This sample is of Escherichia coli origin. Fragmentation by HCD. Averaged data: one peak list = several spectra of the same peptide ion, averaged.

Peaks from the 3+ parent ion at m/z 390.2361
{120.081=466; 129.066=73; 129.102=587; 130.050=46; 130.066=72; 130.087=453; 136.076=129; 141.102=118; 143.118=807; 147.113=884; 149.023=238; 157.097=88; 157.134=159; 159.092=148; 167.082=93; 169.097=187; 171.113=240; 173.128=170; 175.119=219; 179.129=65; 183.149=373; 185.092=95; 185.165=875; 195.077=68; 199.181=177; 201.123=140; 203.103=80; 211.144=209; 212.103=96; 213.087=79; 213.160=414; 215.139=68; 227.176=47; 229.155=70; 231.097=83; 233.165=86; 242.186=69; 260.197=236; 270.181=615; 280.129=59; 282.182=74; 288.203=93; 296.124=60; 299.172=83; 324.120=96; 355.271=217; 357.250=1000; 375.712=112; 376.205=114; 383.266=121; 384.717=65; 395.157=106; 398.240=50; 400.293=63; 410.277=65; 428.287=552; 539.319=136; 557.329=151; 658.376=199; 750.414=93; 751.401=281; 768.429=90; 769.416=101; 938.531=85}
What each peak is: 147.113 y1 | 260.197 y2 | 357.250 y3 | 179.129 y3^2 | 428.287 y4 | 557.329 y5 | 658.376 y6 | 213.160 b2 | 270.181 b3 | 383.266 b4 | 129.102 y1-H2O | 130.087 y1-NH3 | 410.277 y4-H2O | 539.319 y5-H2O | 768.429 y7-H2O | 769.416 y7-NH3 | 384.717 y7-H2O^2 | 938.531 y9-H2O | 185.165 a2 | 242.186 a3 | 355.271 a4 | 141.102 internal AP-CO | 143.118 internal GL-CO | 157.097 internal VG | 169.097 internal AP | 171.113 internal GL | 183.149 internal PL-CO | 203.103 internal TE-CO | 211.144 internal PL | 213.087 internal TE-H2O | 231.097 internal TE | 282.182 internal APL | 299.172 internal GLQ | 398.240 internal VGLQ
Assignment: IVGLQTEAPLK [very high]
Modified residues: none; Monoisotopic mass: 1167.6863 Da; Explained intensity: 72%; Bond coverage: 9 of 10; Order not shown by the fragments: I1-V2